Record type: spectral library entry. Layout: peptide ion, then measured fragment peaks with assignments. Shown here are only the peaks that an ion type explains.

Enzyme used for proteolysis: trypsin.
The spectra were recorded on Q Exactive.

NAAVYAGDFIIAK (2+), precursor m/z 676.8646
    Ion at 120.08, int. 33 = Imm-F
    Ion at 129.10, int. 17 = y1-18
    Ion at 130.09, int. 7 = y1-17
    Ion at 136.08, int. 35 = Imm-Y
    Ion at 147.11, int. 17 = y1
    Ion at 158.09, int. 43 = a2
    Ion at 169.06, int. 12 = b2-17
    Ion at 185.13, int. 2 = int IA
    Ion at 186.09, int. 100 = b2
    Ion at 207.11, int. 5 = int YA-28
    Ion at 218.15, int. 16 = y2
    Ion at 229.13, int. 20 = a3
    Ion at 233.16, int. 3 = int FI-28
    Ion at 235.11, int. 5 = int YA
    Ion at 235.14, int. 6 = int VY-28
    Ion at 239.11, int. 8 = b3-18
    Ion at 240.10, int. 22 = b3-17
    Ion at 244.09, int. 7 = int AGD
    Ion at 257.12, int. 82 = b3
    Ion at 261.16, int. 6 = int FI
    Ion at 263.14, int. 5 = int VY
    Ion at 292.13, int. 3 = int YAG
    Ion at 320.12, int. 14 = int GDF
    Ion at 331.23, int. 17 = y3
    Ion at 356.20, int. 11 = b4
    Ion at 374.24, int. 3 = int FII
    Ion at 391.16, int. 15 = int AGDF
    Ion at 405.21, int. 3 = int AAVY
    Ion at 407.16, int. 12 = int YAGD
    Ion at 433.21, int. 9 = int GDFI
    Ion at 444.32, int. 8 = y4
    Ion at 591.38, int. 8 = y5
    Ion at 706.41, int. 3 = y6
    Ion at 763.44, int. 13 = y7
    Ion at 834.47, int. 14 = y8
    Ion at 997.54, int. 17 = y9
    Ion at 1096.59, int. 6 = y10
    Ion at 1167.63, int. 3 = y11
Confidence in the match: almost certain